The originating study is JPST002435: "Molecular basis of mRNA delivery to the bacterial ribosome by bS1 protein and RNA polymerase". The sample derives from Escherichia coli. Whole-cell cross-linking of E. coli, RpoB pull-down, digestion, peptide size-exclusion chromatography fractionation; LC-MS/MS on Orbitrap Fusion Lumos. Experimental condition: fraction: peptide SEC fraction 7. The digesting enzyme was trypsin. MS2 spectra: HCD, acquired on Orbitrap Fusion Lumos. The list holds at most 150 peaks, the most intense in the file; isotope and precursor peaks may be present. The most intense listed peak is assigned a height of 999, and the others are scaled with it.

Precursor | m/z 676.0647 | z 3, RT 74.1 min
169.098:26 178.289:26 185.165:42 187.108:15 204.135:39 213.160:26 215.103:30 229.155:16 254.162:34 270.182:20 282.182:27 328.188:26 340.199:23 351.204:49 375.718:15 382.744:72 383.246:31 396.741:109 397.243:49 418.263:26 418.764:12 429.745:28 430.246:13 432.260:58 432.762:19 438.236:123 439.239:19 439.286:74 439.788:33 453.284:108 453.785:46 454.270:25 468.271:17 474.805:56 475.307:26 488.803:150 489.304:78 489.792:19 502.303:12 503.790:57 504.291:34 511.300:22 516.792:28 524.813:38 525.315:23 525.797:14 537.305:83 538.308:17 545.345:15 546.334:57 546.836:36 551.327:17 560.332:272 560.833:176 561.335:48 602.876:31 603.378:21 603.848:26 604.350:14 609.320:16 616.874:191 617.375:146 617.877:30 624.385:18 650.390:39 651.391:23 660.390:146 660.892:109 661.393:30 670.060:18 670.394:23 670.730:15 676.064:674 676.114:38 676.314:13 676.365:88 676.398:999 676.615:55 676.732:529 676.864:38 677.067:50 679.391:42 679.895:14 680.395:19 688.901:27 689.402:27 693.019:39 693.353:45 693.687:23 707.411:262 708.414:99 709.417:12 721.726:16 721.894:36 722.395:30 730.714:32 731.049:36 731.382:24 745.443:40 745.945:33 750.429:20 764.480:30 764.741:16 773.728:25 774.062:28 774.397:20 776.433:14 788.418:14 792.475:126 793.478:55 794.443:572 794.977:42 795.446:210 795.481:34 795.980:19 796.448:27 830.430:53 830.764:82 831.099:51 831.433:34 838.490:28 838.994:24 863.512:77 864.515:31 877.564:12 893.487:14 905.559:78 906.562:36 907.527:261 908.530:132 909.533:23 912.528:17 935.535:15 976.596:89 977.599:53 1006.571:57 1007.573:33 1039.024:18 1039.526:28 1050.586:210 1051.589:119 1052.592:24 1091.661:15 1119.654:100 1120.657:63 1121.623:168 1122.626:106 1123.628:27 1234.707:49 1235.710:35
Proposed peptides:
#1 RPKEPAILAE(+14.02)ISGIVSFGK, probability 90%
Molecular formula: C93H156N24O26 | Mass error: +4.9 ppm | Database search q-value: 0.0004 | Source protein: DNA-directed RNA polymerase subunit beta' (rpoC, P0A8T8) | Location: 1149-1167 | Species: Escherichia coli | Measured neutral mass: 2025.172 Da | Residues the ladder does not order: K3-E4, P5-A6, G18-K19
Fragment ions: 204.135 = y2, 351.204 = y3, 438.236 = y4, 537.305 = y5, 650.390 = y6, 707.411 = y7, 794.443 = y8, 907.527 = y9, 454.270 = y9++, 1050.586 = y10, 525.797 = y10++, 1121.623 = y11, 1234.707 = y12, 935.535 = y18++, 254.162 = b2, 511.300 = b4, 679.391 = b6, 340.199 = b6++, 792.475 = b7, 396.741 = b7++, 905.559 = b8, 453.284 = b8++, 976.596 = b9, 488.803 = b9++, 1119.654 = b10, 560.332 = b10++, 616.874 = b11++, 660.390 = b12++, 688.901 = b13++, 745.443 = b14++, 794.977 = b15++, 838.490 = b16++, 187.108 = y2-NH3, 689.402 = y7-H2O, 776.433 = y8-H2O, 516.792 = y10-H2O++, 551.327 = b10-H2O++, 651.391 = a6, 764.480 = a7, 877.564 = a8, 1091.661 = a10, 670.060 = p-H2O+++, 676.064 = p+++, 169.098 = internal PA, 185.165 = internal IV-CO, 213.160 = internal IV, 215.103 = internal AE(+14.02), 270.182 = internal GIV, 282.182 = internal PAI, 328.188 = internal LAE(+14.02), 397.243 = b7++ isotope, 439.239 = y4 isotope, 453.785 = b8++ isotope, 489.304 = b9++ isotope, 538.308 = y5 isotope, 560.833 = b10++ isotope, 561.335 = b10++ 2nd isotope, 617.375 = b11++ isotope, 617.877 = b11++ 2nd isotope, 660.892 = b12++ isotope, 661.393 = b12++ 2nd isotope, 670.394 = p-H2O+++ isotope, 670.730 = p-H2O+++ 2nd isotope, 680.395 = b6 isotope, 708.414 = y7 isotope, 709.417 = y7 2nd isotope, 745.945 = b14++ isotope, 793.478 = b7 isotope, 795.446 = y8 isotope, 795.481 = b15++ isotope, 795.980 = b15++ 2nd isotope, 796.448 = y8 2nd isotope, 838.994 = b16++ isotope, 906.562 = b8 isotope, 908.530 = y9 isotope, 909.533 = y9 2nd isotope, 977.599 = b9 isotope, 1051.589 = y10 isotope, 1052.592 = y10 2nd isotope, 1120.657 = b10 isotope, 1122.626 = y11 isotope, 1123.628 = y11 2nd isotope, 1235.710 = y12 isotope